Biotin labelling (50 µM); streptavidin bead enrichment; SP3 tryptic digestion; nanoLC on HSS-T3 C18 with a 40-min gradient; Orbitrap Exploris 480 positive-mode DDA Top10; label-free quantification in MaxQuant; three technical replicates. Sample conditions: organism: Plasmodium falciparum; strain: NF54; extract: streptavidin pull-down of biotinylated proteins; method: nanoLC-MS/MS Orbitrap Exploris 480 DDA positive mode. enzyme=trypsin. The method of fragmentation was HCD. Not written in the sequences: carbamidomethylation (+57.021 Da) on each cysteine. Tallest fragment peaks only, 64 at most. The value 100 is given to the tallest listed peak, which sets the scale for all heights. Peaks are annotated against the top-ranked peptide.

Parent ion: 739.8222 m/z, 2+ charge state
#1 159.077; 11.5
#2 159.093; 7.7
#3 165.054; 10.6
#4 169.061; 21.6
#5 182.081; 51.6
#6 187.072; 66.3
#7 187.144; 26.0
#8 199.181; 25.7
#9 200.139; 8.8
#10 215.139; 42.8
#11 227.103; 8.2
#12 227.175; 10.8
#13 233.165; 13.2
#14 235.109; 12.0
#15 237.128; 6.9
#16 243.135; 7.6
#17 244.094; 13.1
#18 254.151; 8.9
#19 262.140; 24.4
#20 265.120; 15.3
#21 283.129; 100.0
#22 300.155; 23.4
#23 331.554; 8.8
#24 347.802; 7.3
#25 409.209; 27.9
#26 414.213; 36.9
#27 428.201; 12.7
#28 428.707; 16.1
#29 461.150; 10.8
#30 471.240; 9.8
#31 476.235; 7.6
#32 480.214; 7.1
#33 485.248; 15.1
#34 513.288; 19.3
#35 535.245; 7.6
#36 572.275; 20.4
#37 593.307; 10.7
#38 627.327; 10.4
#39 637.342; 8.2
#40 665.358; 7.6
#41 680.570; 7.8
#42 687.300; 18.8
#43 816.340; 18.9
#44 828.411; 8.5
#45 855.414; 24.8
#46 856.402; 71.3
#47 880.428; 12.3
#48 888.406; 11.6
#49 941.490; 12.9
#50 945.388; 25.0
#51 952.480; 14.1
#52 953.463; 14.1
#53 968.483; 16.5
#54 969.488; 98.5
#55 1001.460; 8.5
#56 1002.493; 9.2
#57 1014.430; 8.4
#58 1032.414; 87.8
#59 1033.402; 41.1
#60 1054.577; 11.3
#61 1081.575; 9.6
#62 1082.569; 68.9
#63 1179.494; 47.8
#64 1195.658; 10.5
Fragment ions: a2 159.077 | b2-18 169.061 | b2 187.072 | y2 262.140 | b3 300.155 | y3 409.209 | int(SEED) 461.150 | y4 572.275 | y5 687.300 | y6 816.340 | y7 945.388 | y8 1032.414 | y9 1179.494
Top candidate: EGLFSEEDYFDK
Est. probability: 99%
Also possible: nothing close
Molecular formula: C67H91N13O25
Theoretical neutral mass: 1477.6249 Da
Error: +3.3 ppm
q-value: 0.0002
Observed mass: 1477.630 Da
Order not shown by the fragments: E1-G2, D11-K12